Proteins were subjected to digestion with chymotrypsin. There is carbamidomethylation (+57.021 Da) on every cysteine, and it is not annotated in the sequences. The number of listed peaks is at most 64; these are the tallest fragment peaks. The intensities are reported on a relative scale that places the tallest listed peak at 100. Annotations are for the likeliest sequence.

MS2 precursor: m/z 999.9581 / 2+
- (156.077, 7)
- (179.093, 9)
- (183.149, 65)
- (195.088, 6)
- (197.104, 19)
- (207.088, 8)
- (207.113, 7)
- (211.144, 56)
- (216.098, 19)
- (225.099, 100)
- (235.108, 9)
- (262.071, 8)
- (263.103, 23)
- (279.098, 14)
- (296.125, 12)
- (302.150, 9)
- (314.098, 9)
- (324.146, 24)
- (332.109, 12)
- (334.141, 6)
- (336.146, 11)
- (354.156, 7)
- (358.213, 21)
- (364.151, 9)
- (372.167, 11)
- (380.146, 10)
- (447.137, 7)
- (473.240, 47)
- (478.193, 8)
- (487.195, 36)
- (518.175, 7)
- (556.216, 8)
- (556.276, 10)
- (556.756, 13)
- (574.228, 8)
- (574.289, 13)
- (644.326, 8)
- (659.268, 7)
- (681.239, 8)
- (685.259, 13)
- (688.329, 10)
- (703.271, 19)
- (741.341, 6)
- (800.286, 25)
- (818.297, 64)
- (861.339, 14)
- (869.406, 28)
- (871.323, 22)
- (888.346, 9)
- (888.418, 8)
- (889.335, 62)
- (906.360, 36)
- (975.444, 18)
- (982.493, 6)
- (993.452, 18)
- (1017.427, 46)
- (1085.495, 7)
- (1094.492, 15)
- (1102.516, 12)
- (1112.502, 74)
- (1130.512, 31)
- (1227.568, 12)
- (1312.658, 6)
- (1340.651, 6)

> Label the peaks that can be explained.
225.099 → b2
1112.502 → b10-H2O
183.149 → int LP-CO
818.297 → b7
889.335 → b8
211.144 → int LP
473.240 → int PIFD
1017.427 → b9
487.195 → b4
1130.512 → b10
869.406 → y7
800.286 → b7-H2O
263.103 → int FD
871.323 → b8-H2O
358.213 → int PIF
216.098 → int TN
703.271 → b6
197.104 → a2
279.098 → y2-NH3
861.339 → a8
574.289 → int PIFDT
556.756 → b10-H2O++
685.259 → b6-H2O
332.109 → int DSE
1227.568 → b11
1102.516 → a10
296.125 → y2
372.167 → b3
380.146 → y3-NH3
688.329 → int PIFDTN
235.108 → int SF
364.151 → int FDT
314.098 → int DSE-H2O
478.193 → int FDTN
574.228 → b5
556.216 → b5-H2O
207.088 → b2-H2O
447.137 → int DSED
207.113 → int SF-CO
659.268 → y5
354.156 → b3-H2O
1340.651 → b12
982.493 → y8
1312.658 → a12

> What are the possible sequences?
HSFDSEDAKLPIFDTNY
ID confidence: 99%

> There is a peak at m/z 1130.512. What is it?
The ion at m/z 1130.512 is b10, corresponding to the first 10 residues (HSFDSEDAKL), charge 1+.